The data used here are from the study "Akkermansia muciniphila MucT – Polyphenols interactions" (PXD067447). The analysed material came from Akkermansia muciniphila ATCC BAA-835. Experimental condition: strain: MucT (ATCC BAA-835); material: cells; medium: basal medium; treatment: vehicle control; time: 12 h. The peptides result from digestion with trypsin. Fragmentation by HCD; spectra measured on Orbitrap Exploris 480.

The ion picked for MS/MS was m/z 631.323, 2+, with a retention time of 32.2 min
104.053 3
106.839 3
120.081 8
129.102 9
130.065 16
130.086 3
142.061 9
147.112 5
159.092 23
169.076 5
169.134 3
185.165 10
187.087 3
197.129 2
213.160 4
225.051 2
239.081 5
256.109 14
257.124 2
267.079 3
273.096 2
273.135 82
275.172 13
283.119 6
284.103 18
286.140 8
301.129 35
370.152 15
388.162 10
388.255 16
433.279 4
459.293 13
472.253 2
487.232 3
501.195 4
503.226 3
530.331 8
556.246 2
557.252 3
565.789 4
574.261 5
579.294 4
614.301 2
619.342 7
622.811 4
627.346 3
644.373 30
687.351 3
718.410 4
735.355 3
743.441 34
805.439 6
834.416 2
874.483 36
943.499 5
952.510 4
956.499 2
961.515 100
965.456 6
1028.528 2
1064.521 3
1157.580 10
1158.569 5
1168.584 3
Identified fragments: 104.05 = imm(M), 129.10 = y1-H2O+, 130.09 = y1-NH3+, 147.11 = y1+, 159.09 = imm(W), 257.12 = int(NAA), 273.14 = a2+, 275.17 = y3+, 283.12 = b2-H2O+, 284.10 = b2-NH3+, 301.13 = b2+, 370.15 = b3-H2O+, 388.16 = b3+, 388.26 = y4+, 459.29 = y5+, 472.25 = y10-H2O++, 501.20 = b4-H2O+, 530.33 = y6+, 565.79 = y11-NH3++, 622.81 = p-NH3++, 627.35 = y7-NH3+, 644.37 = y7+, 743.44 = y8+, 874.48 = y9+, 943.50 = y10-H2O+, 961.52 = y10+
Plausible peptides:
- NWSMVNAALGAK	99%
Modifications: none
Formula: C55H88N16O16S
Explained intensity: 72%
From protein: PDZ domain-containing protein (Amuc_2107, B2UPN8)
Species: Akkermansia muciniphila
Neutral mass: 1260.631 Da
Another precursor seems to contribute: VLGDLIAASKVSTVSEFSVADGKTK, 4+, precursor 631.35. Ions: 213.16 = b2+, 433.28 = y4+, 619.34 = y6+, 718.41 = y7+, 805.44 = y8+, 952.51 = y9+, 1168.58 = y11+